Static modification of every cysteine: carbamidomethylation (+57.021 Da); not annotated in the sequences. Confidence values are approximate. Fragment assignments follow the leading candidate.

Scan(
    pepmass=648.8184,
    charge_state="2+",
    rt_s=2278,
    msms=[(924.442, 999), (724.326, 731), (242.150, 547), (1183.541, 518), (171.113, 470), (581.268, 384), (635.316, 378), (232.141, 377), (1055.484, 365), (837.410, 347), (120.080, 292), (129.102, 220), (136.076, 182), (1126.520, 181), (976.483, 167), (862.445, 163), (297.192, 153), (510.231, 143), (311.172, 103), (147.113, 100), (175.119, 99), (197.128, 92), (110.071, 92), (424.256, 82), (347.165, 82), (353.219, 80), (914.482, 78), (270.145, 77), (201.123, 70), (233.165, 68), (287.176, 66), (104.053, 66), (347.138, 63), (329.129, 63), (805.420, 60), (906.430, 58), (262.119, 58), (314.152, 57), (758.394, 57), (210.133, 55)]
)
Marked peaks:
175.119,y1 +R
232.141,y2 +G
347.165,y3 +D
510.231,y4 +Y
581.268,y5 +A
724.326,y6 +E(me)
837.410,y7 +L
924.442,y8 +S
1055.484,y9 +M
1126.520,y10 +A
1183.541,y11 +G
171.113,b2 +IG
242.150,b3 +A
906.430,y8-H2O
201.123,int SL
347.138,int GAMS
104.053,immonium M
136.076,immonium Y
Suggested sequence: IGAMSLE(me)AYDGR
Confidence: strong, 90%
Also possible: none found
Modified residues: methylation on E7
Molecular formula: C55H89N15O19S
Precursor error: +3.3 ppm
Intensity explained: 69%
Bond coverage: 11 of 11
Neutral mass: 1295.622 Da
Stretches of unproven order: none

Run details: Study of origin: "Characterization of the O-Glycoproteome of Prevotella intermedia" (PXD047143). Derived from Prevotella intermedia ATCC 25611 = DSM 20706. Recorded for this sample: strain: ATCC 25611. Peptides were generated by digestion with trypsin. Acquisition was done on Orbitrap Fusion Lumos.